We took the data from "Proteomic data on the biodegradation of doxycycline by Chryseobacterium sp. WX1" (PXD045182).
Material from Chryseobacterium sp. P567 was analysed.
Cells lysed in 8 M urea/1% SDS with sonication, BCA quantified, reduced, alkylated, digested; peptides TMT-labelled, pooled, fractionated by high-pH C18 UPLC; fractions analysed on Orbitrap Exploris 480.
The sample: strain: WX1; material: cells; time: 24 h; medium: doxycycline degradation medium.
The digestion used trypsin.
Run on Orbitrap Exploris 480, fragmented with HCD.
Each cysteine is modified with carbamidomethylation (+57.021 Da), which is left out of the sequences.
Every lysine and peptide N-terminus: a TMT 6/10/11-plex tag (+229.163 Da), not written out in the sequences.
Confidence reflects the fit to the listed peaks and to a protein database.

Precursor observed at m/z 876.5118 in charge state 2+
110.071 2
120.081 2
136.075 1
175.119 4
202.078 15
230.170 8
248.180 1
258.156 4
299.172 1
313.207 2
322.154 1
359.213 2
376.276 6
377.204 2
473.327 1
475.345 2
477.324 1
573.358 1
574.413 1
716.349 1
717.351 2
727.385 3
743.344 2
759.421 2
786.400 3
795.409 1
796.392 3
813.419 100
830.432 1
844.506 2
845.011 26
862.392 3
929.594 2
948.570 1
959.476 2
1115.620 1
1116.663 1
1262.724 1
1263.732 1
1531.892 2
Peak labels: 230.170 whole tag, 376.276 y(1), 759.421 b(5)-CH4SO, 844.506 parent-CH4SO 2+, 475.345 y(2), 929.594 y(8), 120.081 Imm-F, 377.204 b(1), 574.413 y(3), 573.358 b(3)-CH4SO, 1263.732 y(11) isotope, 1262.724 y(11)
Ranked matches:
1. M[Oxidation]IFADGAGAVVVK - 90%
Modifications: oxidation on M1 | Molecular formula: C74[13C]8H136N16[15N]2O21S | Calculated mass: 1751.0057 Da | Error: +1.9 ppm | Residues the ladder does not order: F3-D5, G6-V10